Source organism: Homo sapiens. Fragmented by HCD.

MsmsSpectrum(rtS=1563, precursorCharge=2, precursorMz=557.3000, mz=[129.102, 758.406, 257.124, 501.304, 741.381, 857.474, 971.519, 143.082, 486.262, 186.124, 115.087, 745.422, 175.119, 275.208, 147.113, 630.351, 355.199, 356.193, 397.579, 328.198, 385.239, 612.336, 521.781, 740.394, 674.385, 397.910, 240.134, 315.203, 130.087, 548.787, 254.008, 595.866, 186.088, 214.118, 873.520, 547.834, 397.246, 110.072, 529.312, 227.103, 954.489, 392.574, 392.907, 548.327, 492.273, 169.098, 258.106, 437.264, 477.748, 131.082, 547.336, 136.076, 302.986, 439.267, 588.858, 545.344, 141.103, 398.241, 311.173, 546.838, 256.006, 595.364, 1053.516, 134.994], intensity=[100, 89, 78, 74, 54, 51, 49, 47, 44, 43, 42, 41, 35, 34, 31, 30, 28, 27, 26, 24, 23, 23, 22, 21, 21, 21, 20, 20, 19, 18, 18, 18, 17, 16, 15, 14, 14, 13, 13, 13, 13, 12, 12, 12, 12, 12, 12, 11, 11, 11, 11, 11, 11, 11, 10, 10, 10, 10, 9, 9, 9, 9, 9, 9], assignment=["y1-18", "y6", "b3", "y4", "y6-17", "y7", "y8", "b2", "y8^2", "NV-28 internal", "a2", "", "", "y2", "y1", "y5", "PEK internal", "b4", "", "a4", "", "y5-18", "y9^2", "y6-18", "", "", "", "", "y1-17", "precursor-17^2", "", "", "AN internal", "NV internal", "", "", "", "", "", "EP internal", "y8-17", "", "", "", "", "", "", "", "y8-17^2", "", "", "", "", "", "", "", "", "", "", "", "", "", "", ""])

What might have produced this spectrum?
AANVQEPEKK
How sure: 0.99

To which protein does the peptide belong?
Ribosomal RNA processing protein 1 homolog A (RRP1, P56182), residues 447 to 456.

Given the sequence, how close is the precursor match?
The calculated value is m/z 557.2986, and the resulting error is +2.6 ppm.

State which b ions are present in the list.
b2, b3 and b4.